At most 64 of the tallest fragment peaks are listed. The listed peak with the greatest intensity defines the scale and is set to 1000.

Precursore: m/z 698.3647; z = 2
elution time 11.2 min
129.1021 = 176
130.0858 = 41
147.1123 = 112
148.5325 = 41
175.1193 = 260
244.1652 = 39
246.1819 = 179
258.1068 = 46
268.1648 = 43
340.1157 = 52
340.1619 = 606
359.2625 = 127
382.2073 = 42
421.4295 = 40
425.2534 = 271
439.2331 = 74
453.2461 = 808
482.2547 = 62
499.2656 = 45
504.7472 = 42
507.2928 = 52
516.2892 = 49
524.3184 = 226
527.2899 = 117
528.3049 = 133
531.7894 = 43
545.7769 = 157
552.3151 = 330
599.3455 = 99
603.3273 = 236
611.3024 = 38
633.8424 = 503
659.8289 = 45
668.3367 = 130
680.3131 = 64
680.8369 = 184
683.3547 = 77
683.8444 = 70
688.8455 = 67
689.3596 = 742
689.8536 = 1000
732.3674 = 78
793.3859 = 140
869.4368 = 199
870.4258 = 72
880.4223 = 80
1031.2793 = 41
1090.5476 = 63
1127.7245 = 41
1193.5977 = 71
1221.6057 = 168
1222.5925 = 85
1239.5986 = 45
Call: EGAIRHESPLMR (confidence 99%)
PTMs: none
Elemental formula: C58H98N20O18S
Theoretical neutral mass: 1394.7089 Da
Mass error: +4.3 ppm
Matched intensity: 47%
Bond coverage: 8 of 11
Source protein: Tungsten-containing formylmethanofuran dehydrogenase 2 subunit B (fwdB, Q6LWL8)
Position in protein: 46-57
Organism: Methanococcus maripaludis
Peptide ends: one end was not made by the enzyme
Residues the ladder does not order: G2-A3, I4-R5, P9-L10
What each peak is:
- 689.85: precursor-NH3(2+)
- 689.36: precursor-H2O(2+)
- 633.84: y11(2+)
- 175.12: y1
- 603.33: y5
- 869.44: y7
- 1221.61: b11
- 545.78: b10(2+)
- 793.39: b7
- 527.29: b5
- 880.42: b8
- 732.37: y6
- 1193.60: a11
- 1090.55: b10
- 516.29: y4
- 258.11: b3
- 499.27: y4-NH3
- 504.75: y8-NH3(2+)
- 611.30: b11(2+)

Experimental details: Species in the dataset: Nitratidesulfovibrio vulgaris str. Hildenborough and Methanococcus maripaludis S2. Conditions of this sample: treatment: monoculture; material: whole cells; medium: CCMA medium, anaerobic, 37 °C; time: stationary phase. The protein sample was treated with trypsin for digestion. Instrument and fragmentation method: Orbitrap Exploris 480, HCD.